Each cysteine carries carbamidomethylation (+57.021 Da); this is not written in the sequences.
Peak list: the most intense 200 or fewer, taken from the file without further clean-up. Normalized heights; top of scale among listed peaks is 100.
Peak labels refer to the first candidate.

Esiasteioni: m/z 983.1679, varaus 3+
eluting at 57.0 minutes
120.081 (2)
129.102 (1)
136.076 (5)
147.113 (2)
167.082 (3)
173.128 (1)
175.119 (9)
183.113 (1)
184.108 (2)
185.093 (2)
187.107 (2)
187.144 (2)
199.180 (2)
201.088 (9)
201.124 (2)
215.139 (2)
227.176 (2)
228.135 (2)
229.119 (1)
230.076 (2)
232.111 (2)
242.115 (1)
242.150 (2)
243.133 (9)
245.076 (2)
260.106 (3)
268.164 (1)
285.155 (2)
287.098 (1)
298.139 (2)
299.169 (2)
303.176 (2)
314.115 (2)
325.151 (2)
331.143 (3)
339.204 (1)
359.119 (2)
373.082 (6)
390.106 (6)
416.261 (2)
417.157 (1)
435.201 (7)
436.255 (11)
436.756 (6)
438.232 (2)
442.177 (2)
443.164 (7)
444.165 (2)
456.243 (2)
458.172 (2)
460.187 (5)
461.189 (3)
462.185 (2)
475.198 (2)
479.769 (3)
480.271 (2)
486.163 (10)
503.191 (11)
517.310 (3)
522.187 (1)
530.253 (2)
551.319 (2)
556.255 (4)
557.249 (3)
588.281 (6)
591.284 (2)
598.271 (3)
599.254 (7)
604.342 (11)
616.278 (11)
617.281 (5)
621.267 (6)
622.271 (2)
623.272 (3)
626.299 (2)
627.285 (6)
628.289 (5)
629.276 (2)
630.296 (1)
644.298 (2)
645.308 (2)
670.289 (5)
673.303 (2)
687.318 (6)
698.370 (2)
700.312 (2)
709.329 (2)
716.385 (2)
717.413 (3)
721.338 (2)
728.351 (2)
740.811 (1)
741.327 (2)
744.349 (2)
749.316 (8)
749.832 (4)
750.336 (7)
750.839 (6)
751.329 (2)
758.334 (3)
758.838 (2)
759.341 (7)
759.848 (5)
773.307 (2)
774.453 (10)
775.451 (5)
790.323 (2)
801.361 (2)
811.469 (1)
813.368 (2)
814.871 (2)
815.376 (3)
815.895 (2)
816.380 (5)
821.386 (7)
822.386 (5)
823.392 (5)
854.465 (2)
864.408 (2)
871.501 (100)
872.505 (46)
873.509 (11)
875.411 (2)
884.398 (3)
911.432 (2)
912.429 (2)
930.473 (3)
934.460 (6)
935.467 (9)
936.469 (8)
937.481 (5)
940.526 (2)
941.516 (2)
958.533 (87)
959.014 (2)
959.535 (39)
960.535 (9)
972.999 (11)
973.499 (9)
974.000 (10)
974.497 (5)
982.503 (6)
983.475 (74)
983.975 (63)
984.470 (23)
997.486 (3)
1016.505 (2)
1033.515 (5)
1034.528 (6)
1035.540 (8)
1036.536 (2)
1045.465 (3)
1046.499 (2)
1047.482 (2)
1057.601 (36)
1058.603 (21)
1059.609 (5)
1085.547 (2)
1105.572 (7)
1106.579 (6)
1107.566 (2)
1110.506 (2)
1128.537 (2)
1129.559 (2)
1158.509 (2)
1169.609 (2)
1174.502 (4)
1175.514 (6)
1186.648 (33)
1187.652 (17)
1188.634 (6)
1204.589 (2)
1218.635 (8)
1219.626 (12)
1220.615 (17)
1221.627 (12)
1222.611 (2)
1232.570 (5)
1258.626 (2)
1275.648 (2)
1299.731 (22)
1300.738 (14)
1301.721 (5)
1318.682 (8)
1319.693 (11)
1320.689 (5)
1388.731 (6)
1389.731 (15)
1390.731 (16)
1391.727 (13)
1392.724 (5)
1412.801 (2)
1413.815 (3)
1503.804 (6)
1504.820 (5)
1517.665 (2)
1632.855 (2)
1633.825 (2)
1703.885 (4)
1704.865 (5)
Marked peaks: 167.082 [SP-H2O internal], 173.128 [LS-CO internal], 175.119 [y1], 183.113 [LS-H2O internal], 185.093 [SP internal], 187.107 [VS internal], 187.144 [TL-CO internal], 199.180 [LI-CO internal], 201.124 [LS internal], 215.139 [TL internal], 227.176 [LI internal], 229.119 [EV internal], 242.115 [SPG internal], 242.150 [QL internal], 243.133 [LE internal], 268.164 [PGL internal], 299.169 [QLG internal], 303.176 [y2], 331.143 [GCL internal], 416.261 [y3], 436.255 [y8++], 436.756 [y8++ isotope], 456.243 [PGLST internal], 479.769 [y9++], 480.271 [y9++ isotope], 517.310 [y4], 604.342 [y5], 630.296 [b6], 773.307 [b7-NH3], 774.453 [y7], 775.451 [y7 isotope], 790.323 [b7], 854.465 [y8-NH3], 871.501 [y8], 872.505 [y8 isotope], 873.509 [y8 2nd isotope], 940.526 [y9-H2O], 941.516 [y9-NH3], 958.533 [y9], 959.535 [y9 isotope], 960.535 [y9 2nd isotope], 1057.601 [y10], 1058.603 [y10 isotope], 1059.609 [y10 2nd isotope], 1158.509 [b11-NH3], 1169.609 [y11-NH3], 1175.514 [b11], 1186.648 [y11], 1187.652 [y11 isotope], 1299.731 [y12], 1300.738 [y12 isotope], 1412.801 [y13], 1413.815 [y13 isotope], 1517.665 [b15-H2O]
Best match: N[Deamidated]GCLIACGSQLGTTTLLEVSPGLSTLQR
P(correct): 90%
Modified residues: deamidation on N1 | Formula: C123H211N35O44S2 | Precursor error: +1.0 ppm | Protein: Dynein axonemal intermediate chain 2 (DNAI2, Q9GZS0)

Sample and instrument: The sample was prepared from Homo sapiens. The data were collected using HCD fragmentation.